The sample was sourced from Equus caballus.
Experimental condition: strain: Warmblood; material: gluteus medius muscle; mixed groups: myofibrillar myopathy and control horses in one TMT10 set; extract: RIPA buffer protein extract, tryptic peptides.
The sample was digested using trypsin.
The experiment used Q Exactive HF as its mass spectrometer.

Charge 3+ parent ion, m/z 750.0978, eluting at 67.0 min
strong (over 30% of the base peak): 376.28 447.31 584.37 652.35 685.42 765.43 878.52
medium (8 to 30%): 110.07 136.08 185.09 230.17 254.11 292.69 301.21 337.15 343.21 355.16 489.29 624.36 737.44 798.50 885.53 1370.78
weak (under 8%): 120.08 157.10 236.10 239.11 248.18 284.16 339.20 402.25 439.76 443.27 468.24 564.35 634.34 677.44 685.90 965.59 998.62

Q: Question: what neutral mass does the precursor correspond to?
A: Take the m/z, subtract 1.00728, multiply what remains by 3, and you get 2247.272 Da.

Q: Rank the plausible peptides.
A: [TMT6plex]-ATSYILPSSTLSLTHAK[TMT6plex]
Confidence in the match: 99%

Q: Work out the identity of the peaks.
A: 376.28 y1+ | 447.31 y2+ | 584.37 y3+ | 292.69 y3++ | 685.42 y4+ | 343.21 y4++ | 798.50 y5+ | 885.53 y6+ | 443.27 y6++ | 998.62 y7+ | 1370.78 y11+ | 685.90 y11++ | 301.21 b1+ | 402.25 b2+ | 489.29 b3+ | 652.35 b4+ | 765.43 b5+ | 878.52 b6+ | 634.34 b4-H2O+ | 624.36 a4+ | 737.44 a5+ | 157.10 internal-PS-CO | 185.09 internal-PS | 239.11 internal-TH | 110.07 immonium H | 136.08 immonium Y | 230.17 cleaved tag

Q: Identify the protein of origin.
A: Nebulin (NEB, F6U1P4), residues 5924 to 5940.

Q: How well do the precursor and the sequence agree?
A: Calc. m/z 750.1033, error -7.3 ppm.

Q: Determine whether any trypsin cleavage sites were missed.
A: None present.